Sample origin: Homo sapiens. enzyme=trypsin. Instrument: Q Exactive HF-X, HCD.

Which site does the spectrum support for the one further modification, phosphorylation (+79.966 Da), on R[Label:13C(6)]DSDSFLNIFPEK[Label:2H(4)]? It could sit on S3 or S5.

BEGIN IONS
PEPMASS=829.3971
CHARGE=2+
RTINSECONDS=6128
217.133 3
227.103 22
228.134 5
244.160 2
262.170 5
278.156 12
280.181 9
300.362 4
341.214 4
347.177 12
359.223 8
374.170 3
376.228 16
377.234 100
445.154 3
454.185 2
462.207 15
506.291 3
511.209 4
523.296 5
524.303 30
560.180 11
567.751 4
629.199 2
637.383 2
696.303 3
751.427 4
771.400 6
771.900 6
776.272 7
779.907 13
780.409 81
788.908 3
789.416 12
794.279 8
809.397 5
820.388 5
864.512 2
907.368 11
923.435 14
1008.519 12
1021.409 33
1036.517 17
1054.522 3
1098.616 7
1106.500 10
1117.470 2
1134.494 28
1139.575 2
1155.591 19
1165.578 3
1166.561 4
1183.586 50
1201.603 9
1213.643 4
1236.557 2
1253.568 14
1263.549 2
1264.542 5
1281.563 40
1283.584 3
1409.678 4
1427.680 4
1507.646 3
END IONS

Modified at S3: R[Label:13C(6)]DS[Phospho]DSFLNIFPEK[Label:2H(4)]. Placement on S3 fits b4 at 560.180, y9 at 1098.616 and y10 at 1213.643; placement on S5 does not.

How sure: 99%
Peak annotations: 377.23 y3 | 780.41 precursor-H3PO4²⁺ | 1183.59 b10-H3PO4 | 1281.56 b10 | 1021.41 b8 | 524.30 y4 | 1134.49 b9 | 227.10 int PE | 1036.52 b9-H3PO4 | 462.21 b4-H3PO4 | 923.44 b8-H3PO4 | 1253.57 a10 | 278.16 b2 | 347.18 b3-H3PO4 | 907.37 b7 | 560.18 b4 | 1106.50 a9 | 280.18 y2 | 359.22 y3-H2O | 794.28 b6 | 776.27 b6-H2O | 1098.62 y9 | 262.17 y2-H2O | 228.13 int LN | 1264.54 b10-NH3 | 809.40 b7-H3PO4 | 820.39 precursor-H2O²⁺ | 1409.68 b12-H3PO4 | 567.75 b9²⁺ | 751.43 y6 | 1213.64 y10 | 511.21 b8²⁺ | 506.29 y8²⁺ | 445.15 b3 | 374.17 int FPE | 696.30 b6-H3PO4 | 1507.65 b12 | 1263.55 b10-H2O | 637.38 y5 | 629.20 b5-H2O | 1117.47 b9-NH3 | 864.51 y7 | 454.19 b7²⁺